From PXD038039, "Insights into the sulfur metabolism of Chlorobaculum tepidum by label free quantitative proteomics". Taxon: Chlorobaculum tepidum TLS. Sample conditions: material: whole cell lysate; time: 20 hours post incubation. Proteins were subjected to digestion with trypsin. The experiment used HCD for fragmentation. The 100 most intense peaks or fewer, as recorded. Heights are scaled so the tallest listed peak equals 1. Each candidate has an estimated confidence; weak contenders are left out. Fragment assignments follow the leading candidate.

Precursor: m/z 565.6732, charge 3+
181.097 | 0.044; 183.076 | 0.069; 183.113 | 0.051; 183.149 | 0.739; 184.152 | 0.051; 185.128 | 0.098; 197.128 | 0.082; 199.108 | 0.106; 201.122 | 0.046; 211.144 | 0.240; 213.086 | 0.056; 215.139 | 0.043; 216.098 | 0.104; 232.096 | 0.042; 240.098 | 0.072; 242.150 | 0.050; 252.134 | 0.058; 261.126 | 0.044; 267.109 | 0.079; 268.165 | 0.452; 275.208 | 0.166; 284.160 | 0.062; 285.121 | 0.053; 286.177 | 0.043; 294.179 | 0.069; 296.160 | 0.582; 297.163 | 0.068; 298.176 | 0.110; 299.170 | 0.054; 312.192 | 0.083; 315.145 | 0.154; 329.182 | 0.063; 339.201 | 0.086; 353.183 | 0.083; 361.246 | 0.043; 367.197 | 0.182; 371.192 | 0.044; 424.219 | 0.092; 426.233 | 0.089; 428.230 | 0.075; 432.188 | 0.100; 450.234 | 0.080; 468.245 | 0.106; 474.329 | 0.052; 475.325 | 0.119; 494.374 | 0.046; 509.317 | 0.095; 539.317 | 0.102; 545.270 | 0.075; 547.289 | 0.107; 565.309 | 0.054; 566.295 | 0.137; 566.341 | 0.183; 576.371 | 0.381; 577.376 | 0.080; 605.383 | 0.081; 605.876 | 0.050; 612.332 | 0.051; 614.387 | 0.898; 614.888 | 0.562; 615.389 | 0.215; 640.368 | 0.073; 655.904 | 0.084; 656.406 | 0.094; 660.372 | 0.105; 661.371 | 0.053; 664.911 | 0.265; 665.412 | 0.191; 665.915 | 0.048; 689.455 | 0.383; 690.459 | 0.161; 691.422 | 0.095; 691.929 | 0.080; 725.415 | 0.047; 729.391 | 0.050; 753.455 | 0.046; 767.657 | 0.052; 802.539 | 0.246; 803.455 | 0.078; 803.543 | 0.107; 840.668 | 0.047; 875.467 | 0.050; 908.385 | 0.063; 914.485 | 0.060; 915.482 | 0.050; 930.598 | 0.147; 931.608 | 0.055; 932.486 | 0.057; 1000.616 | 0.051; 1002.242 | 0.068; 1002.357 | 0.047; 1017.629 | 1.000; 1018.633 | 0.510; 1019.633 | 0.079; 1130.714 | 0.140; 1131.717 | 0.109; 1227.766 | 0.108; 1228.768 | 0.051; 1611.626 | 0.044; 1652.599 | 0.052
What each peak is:
  275.208 y2 +KK
  475.325 y4 +SI
  576.371 y5 +T
  689.455 y6 +I
  802.539 y7 +I
  930.598 y8 +Q
  1017.629 y9 +S
  509.317 y9++
  1130.714 y10 +I
  1227.766 y11 +P
  614.387 y11++
  664.911 y12++ +T
  183.076 b2 +[Glu->pyro-Glu]-EA
  296.160 b3 +I
  367.197 b4 +A
  468.245 b5 +T
  605.383 y11-H2O++
  605.876 y11-NH3++
  655.904 y12-H2O++
  691.422 y13-H2O++
  450.234 b5-H2O
  547.289 b6-H2O
  660.372 b7-H2O
  875.467 b9-H2O
  268.165 a3
  339.201 a4
  181.097 internal TP-H2O
  183.113 internal IS-H2O
  183.149 internal PI-CO
  185.128 internal AI
  197.128 internal IT-H2O
  199.108 internal TP
  201.122 internal IS
  211.144 internal PI
  215.139 internal IT
  216.098 internal SQ
  242.150 internal QI
  286.177 internal IAT
  294.179 internal TPI-H2O
  298.176 internal PIS
  312.192 internal TPI
  329.182 internal ISQ
  426.233 internal PISQ
  539.317 internal PISQI
  184.152 internal PI-CO M+1
  297.163 b3 M+1
  577.376 y5 M+1
  614.888 y11++ M+1
  615.389 y11++ M+2
  656.406 y12-H2O++ M+1
  661.371 b7-H2O M+1
  665.412 y12++ M+1
  665.915 y12++ M+2
  690.459 y6 M+1
  691.929 y13-H2O++ M+1
  803.543 y7 M+1
  931.608 y8 M+1
  1018.633 y9 M+1
  1019.633 y9 M+2
  1131.717 y10 M+1
  1228.768 y11 M+1
Peptide: [Glu->pyro-Glu]-EAIATPISQIITSIKK
Probability correct: 0.65
Other possibilities: none in contention